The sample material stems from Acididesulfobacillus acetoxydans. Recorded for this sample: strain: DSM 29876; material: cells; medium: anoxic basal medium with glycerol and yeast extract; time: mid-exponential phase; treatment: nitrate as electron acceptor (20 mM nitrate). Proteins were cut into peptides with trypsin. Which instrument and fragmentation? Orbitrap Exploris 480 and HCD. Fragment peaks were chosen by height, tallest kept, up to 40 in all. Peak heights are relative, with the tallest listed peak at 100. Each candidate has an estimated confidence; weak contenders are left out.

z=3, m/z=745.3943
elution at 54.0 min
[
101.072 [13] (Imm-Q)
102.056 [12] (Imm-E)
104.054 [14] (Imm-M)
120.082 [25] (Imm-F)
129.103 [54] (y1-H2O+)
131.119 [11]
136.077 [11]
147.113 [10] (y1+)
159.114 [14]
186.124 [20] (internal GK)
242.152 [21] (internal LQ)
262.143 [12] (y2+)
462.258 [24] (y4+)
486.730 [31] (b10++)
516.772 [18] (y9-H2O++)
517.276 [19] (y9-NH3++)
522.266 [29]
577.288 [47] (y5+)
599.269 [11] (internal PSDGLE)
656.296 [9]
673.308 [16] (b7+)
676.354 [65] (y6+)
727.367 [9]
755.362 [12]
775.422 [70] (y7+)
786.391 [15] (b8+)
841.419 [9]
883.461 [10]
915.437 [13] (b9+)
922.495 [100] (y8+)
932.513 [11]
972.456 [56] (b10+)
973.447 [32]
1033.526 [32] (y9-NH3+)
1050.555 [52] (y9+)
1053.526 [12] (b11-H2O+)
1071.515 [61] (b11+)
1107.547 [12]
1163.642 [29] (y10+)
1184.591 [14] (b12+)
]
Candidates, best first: {"MGKPSDGLEGVLQFVVDTVDK": "strong"}
Theoretical neutral mass: 2233.1300 Da
Bonds covered: 13 of 20
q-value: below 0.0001
Source protein: Fumarate hydratase (DEACI_0125, A0A8S0W653)
Protein positions: 157-177
Measured neutral mass: 2233.161 Da
Order taken from the database: M1-G7, T18-V19